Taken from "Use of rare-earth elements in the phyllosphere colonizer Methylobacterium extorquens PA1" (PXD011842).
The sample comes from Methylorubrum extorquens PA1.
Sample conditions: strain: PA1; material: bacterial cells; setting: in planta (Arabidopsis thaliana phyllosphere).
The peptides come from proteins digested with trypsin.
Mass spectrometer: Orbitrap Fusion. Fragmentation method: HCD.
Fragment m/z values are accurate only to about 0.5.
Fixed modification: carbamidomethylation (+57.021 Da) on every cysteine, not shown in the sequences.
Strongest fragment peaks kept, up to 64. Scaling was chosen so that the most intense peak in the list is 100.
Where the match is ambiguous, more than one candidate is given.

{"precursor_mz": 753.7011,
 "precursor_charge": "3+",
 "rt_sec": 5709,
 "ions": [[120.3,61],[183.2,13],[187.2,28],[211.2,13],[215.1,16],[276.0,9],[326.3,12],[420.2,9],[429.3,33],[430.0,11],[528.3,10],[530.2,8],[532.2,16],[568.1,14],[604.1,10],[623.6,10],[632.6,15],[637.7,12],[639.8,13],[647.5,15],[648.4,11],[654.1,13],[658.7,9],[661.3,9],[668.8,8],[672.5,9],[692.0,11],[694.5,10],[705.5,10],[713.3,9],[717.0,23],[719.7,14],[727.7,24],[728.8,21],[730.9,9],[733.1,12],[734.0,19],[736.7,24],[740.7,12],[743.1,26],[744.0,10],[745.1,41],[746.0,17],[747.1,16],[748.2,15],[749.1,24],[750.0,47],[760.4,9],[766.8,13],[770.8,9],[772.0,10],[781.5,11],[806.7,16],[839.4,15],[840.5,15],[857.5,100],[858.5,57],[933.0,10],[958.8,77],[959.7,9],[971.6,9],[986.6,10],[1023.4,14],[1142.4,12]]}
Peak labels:
F immonium: 120.3
b2: 276.0
y8++: 429.3
y5: 532.2
y12++: 637.7
y6: 647.5
b13++: 750.0
y7: 760.4
b7 or y8-H2O: 839.4
y8: 857.5
y8 isotope: 858.5
b8: 986.6
b10: 1142.4
Suggested sequence: QFGYNNDFVGFIPLDAASQR, 90%
Mods: none; Molecular formula: C103H147N27O31; Precursor mass error: +2.6 ppm; Intensity explained: 34%; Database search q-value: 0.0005; Protein match: PhoX family phosphatase (KEC54_17180, A0AAX3W9Q7); Position in protein: 101-120; Protein's organism: Methylorubrum extorquens; Precursor neutral mass: 2258.081 Da; Order taken from the database: Q1-F2, G3-F8, V9-G10, F11-I12, A16-R20